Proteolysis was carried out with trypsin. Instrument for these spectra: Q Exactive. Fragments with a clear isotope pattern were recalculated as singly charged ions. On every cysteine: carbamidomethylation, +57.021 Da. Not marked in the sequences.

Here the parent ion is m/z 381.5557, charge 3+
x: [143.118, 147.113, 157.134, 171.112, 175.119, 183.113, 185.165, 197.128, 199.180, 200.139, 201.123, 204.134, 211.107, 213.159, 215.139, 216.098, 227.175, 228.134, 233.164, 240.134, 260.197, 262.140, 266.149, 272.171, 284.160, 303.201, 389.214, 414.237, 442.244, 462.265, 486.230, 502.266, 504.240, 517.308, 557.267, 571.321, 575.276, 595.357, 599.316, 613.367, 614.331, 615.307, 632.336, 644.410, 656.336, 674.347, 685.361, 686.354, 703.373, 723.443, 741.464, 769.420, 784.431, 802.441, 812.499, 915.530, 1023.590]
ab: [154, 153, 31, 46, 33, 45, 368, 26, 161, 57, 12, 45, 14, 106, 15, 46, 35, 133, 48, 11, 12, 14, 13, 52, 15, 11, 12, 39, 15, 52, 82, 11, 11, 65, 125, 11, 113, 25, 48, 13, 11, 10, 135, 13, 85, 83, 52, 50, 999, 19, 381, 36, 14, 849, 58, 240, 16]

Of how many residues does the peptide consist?
The peptide has 11 residues.

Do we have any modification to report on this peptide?
None.

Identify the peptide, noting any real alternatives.
* GGIIVADRVDK (prob. 0.99)

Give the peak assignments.
143.118 [internal GI-CO], 147.113 [y1], 171.112 [internal GI], 185.165 [internal IV-CO], 199.180 [internal II-CO], 200.139 [a3], 213.159 [internal IV], 227.175 [internal II], 228.134 [b3], 262.140 [y2], 486.230 [internal DRVD], 517.308 [y4], 615.307 [y5-NH3], 632.336 [y5], 685.361 [y6-H2O], 703.373 [y6], 784.431 [y7-H2O], 802.441 [y7], 915.530 [y8]

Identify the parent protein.
26S proteasome non-ATPase regulatory subunit 1 (rpn-2, Q18115), residues 917 to 927.

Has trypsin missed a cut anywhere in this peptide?
The sequence shows 1: after R8.

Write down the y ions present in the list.
y1, y2, y4, y5, y6, y7 and y8.